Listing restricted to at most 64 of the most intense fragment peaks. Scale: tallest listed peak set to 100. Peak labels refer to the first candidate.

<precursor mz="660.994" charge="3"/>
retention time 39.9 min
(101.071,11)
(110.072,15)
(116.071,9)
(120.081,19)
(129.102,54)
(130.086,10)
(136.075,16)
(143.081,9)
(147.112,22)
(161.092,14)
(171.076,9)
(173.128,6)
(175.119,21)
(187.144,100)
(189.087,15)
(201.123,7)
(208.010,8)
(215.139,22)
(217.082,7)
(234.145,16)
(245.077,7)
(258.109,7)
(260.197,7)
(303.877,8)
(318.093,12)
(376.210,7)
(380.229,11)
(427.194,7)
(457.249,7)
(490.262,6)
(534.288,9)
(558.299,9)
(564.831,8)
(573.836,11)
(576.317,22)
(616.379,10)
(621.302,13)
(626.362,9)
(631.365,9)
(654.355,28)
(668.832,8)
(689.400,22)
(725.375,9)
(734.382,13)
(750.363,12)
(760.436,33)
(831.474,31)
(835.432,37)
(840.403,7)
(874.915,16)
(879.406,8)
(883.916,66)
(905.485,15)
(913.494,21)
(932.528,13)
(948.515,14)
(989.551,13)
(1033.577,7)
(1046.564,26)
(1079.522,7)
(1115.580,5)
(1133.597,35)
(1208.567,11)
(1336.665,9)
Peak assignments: 147.112 = y1 +K, 234.145 = y2 +S, 534.288 = y5 +GKN(deam), 750.363 = y7 +SE, 879.406 = y8 +E, 1079.522 = y10 +SL, 1208.567 = y11 +E, 1336.665 = y12 +K, 668.832 = y12++, 725.375 = y13++ +I, 840.403 = y15++ +DD, 883.916 = y16++ +S, 215.139 = b2 +TL, 129.102 = y1-H2O, 130.086 = y1-NH3, 874.915 = y16-H2O++, 187.144 = a2, 318.093 = SDD internal
Candidate: TLSDDIKESLESEGKN(deam)SK - 0.98
Modifications: deamidation on N16 | Chemical formula: C81H137N21O36 | Calculated mass: 1979.9535 Da | Explained intensity: 38% | Backbone bonds with an ion: 11 of 17 | Protein match: Arginyl-tRNA--protein transferase 1 (ATE1, O95260) | Position in protein: 142-159 | Observed mass: 1979.960 Da | Order not shown by the fragments: T1-L2, S9-L10, S12-E13, G14-N16

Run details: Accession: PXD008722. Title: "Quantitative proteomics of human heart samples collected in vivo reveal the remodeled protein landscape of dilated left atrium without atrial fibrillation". Origin (species): Homo sapiens. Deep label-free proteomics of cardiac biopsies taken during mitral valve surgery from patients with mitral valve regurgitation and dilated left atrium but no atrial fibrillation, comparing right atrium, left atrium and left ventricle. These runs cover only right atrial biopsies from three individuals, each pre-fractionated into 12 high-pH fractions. The sample: material: right atrium biopsy; clinical group: mitral valve regurgitation; fraction: 4. Digest: trypsin. Which instrument and fragmentation? Q Exactive and HCD.